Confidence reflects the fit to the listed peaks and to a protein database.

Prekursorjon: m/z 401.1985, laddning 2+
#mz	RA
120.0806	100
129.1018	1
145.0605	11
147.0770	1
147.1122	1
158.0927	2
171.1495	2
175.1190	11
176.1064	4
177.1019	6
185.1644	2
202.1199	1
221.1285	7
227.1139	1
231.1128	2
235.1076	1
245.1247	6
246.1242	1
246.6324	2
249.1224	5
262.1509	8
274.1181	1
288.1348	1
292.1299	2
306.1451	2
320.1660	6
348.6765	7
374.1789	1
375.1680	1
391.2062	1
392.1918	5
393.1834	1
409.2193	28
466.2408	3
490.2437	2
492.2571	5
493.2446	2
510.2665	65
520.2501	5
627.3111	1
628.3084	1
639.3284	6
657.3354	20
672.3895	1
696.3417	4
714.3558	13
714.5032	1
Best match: SGFTFSR
Confidence in the match: very high
Formula: C36H52N10O11 | Share of listed intensity explained: 89% | Backbone bonds with an ion: 6 of 6 | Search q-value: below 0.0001 | From protein: Immunoglobulin gamma-1 heavy chain (P0DOX5) | Position in protein: 25-31 | Organism: Homo sapiens | Neutral mass: 800.382 Da | Residues the ladder does not order: none
Ion assignments:
ion	m/z
immonium F	120.08
y4	510.27
y3	409.22
y5	657.34
y6	714.36
b2	145.06
y1	175.12
y2	262.15
int FT-28	221.13
y6-18^2	348.68
y2-17	245.12
y5-18^2	320.17
y5-18	639.33
int FT	249.12
y4-18	492.26
p-18^2	392.19
y6-18	696.34
y4-17	493.24
y1-17	158.09
int FT-18	231.11
b3	292.13
y4-18^2	246.63
int GFT	306.15
b3-18	274.12
y3-18	391.21
int GFT-18	288.13
int FS	235.11
b4-18	375.17

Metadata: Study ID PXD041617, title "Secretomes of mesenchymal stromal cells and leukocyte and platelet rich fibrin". Organism: Homo sapiens. Conditions of this sample: material: L-PRF conditioned medium; extract: conditioned medium, 3 kDa ultrafiltration. Proteolysis was carried out with trypsin. Fragmentation was carried out by HCD, with LTQ Orbitrap Elite as the instrument.